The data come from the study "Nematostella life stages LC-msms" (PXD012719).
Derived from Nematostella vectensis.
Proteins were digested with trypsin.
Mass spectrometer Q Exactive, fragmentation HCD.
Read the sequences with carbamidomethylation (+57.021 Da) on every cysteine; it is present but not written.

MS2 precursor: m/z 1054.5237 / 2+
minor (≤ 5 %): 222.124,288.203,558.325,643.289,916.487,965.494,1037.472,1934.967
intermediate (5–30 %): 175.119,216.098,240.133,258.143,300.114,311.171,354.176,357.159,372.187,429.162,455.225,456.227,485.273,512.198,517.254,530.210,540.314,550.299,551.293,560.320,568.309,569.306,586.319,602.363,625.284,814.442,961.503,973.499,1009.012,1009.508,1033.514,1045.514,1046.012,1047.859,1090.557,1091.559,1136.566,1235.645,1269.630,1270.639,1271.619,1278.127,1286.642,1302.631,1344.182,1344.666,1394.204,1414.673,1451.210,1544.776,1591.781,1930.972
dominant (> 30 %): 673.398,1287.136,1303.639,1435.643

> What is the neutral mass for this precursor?
Applying (m/z − 1.00728) × 2 yields 2107.033 Da.

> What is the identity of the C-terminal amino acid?
Arginine, written R.

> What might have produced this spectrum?
* SLCRPCVVYGGADIGSQLR [0.99]

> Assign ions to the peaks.
175.119,y1
288.203,y2
560.320,y5
673.398,y6
916.487,y9
973.499,y10
1136.566,y11
1235.645,y12
1591.781,y15
517.254,b4
625.284,b11++
1435.643,b13
1045.514,p-H2O++
1046.012,p-NH3++
216.098,int SQ
240.133,int IGS-H2O
258.143,int IGS
357.159,int PCV
456.227,int PCVV

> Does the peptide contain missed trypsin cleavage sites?
No site was missed.

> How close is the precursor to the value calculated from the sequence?
Taking 1054.5224 as the calculated m/z, the error equals +1.2 ppm.

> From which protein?
RNA helicase (NEMVEDRAFT_v1g235676, A7SM49), residues 301 to 319; it is shared, with other genes numbering 1.